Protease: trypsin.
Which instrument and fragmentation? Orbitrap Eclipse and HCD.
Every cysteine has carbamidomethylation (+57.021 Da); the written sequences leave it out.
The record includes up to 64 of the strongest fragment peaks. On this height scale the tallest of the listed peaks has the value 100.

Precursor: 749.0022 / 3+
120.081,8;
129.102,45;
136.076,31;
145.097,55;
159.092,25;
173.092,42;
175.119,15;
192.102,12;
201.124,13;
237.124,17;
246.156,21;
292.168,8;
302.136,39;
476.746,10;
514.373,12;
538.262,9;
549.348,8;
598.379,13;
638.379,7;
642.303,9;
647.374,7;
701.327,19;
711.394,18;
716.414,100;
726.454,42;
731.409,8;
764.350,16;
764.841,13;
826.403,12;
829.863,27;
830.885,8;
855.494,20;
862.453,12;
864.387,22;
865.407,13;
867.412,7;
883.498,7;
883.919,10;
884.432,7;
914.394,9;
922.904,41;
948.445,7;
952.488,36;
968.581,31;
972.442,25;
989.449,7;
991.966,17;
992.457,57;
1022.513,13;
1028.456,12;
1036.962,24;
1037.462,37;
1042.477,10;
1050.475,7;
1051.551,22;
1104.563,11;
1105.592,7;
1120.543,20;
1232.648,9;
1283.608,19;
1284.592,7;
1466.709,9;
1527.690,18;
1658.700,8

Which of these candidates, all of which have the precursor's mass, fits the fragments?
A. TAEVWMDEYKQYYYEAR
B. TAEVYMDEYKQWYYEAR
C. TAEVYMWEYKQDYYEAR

A, namely TAEVWMDEYKQYYYEAR.

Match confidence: 0.99
Peak annotations: 136.076 (imm. Y), 145.097 (a2), 159.092 (imm. W), 173.092 (b2), 175.119 (y1), 246.156 (y2), 292.168 (internal YK), 302.136 (b3), 538.262 (y4), 642.303 (y9++), 701.327 (y5), 764.350 (y11++), 829.863 (y12++), 864.387 (y6), 914.394 (y13-NH3++), 922.904 (y13++), 972.442 (y14++), 992.457 (y7), 1028.456 (y15-NH3++), 1036.962 (y15++), 1037.462 (y15++ iso1), 1120.543 (y8), 1283.608 (y9), 1527.690 (y11), 1658.700 (y12)